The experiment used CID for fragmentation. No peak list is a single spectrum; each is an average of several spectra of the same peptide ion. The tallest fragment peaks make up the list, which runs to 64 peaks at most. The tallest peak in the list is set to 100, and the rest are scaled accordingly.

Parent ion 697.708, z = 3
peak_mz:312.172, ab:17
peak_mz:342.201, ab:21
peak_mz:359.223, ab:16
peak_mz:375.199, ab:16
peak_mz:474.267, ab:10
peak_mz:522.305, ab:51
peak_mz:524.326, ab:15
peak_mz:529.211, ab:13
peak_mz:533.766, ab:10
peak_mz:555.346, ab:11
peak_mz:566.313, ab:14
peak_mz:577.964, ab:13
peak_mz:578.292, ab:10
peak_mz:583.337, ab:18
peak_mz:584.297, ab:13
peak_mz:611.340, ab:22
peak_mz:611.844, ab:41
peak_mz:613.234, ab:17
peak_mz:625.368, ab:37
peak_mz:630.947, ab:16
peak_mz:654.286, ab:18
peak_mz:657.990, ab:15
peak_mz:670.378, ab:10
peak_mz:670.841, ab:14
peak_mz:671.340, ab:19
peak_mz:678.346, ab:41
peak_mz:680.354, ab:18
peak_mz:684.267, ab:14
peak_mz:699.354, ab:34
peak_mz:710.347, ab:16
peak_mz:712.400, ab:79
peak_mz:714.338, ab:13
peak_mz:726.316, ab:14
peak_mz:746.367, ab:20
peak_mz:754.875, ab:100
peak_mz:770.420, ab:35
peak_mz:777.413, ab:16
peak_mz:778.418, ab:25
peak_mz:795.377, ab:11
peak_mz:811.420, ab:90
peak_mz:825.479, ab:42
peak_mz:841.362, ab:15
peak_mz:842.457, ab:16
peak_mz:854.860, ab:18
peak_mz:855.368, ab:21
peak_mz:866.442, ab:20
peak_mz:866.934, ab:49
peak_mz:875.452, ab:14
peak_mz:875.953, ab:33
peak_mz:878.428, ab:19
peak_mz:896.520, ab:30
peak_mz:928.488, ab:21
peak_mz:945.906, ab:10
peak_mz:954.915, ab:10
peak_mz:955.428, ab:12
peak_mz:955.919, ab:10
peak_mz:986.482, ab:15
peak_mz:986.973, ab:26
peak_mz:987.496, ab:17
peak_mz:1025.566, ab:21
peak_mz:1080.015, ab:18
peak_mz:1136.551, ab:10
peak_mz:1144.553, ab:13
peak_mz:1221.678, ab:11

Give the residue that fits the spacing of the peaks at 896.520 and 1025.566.
gap=129.046; residue=glutamate (E); residue mass=129.043

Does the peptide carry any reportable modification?
Yes, the peptide bears deamidation on N6.

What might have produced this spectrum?
LDIQIN[+0.9840]GDPVEALSTIVHR
Confidence: 99%

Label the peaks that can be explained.
312.172  y2
342.201  b3
524.326  y4
555.346  a5
566.313  b5-NH3
583.337  b5
611.340  y11++
625.368  y5
680.354  b6-H2O
712.400  y6
746.367  y14-NH3++
754.875  y14++
811.420  y15++
825.479  y7
866.442  y16-H2O++
866.934  y16-NH3++
875.452  y16++
896.520  y8
1025.566  y9
1221.678  y11